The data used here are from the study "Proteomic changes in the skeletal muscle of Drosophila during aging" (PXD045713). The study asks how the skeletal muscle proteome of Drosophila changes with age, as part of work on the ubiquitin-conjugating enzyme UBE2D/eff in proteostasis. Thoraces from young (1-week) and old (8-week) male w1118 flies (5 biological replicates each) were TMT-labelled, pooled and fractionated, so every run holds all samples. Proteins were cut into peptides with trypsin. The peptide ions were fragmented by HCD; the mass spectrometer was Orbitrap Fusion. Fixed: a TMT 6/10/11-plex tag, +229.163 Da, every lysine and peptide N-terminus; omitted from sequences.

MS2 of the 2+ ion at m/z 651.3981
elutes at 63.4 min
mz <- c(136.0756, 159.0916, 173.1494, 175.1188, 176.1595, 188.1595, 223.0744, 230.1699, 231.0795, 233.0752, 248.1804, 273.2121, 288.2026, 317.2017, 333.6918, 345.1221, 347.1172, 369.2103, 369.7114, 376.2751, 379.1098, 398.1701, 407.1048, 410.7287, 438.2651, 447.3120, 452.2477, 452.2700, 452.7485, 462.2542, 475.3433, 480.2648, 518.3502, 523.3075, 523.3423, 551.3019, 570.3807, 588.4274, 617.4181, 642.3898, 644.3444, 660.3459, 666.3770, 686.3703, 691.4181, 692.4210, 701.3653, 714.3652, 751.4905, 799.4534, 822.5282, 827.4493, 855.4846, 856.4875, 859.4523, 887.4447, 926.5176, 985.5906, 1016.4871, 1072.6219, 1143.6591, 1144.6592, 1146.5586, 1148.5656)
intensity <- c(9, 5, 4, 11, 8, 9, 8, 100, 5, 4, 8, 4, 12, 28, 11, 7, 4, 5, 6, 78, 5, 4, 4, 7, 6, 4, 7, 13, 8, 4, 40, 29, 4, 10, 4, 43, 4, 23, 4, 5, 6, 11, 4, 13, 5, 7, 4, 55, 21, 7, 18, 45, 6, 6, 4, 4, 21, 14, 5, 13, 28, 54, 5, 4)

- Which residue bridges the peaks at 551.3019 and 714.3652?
  For a gap of 163.0633, the match is tyrosine (Y), with residue mass 163.0633.

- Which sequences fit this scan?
  SYAYLVK (very strong)

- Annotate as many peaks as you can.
  136.0756 -> imm Y | 230.1699 -> intact tag | 317.2017 -> b1 | 376.2751 -> y1 | 398.1701 -> internal YAY | 452.2700 -> a2 | 462.2542 -> b2-H2O | 475.3433 -> y2 | 480.2648 -> b2 | 523.3075 -> a3 | 551.3019 -> b3 | 588.4274 -> y3 | 642.3898 -> parent-H2O++ | 686.3703 -> a4 | 714.3652 -> b4 | 751.4905 -> y4 | 799.4534 -> a5 | 822.5282 -> y5 | 827.4493 -> b5 | 926.5176 -> b6 | 985.5906 -> y6
Probably co-isolated: EGIDGWEIR (2+), giving 175.1188 -> y1 | 288.2026 -> y2 | 644.3444 -> b4 | 660.3459 -> y5 | 701.3653 -> b5 | 887.4447 -> b6 | 1016.4871 -> b7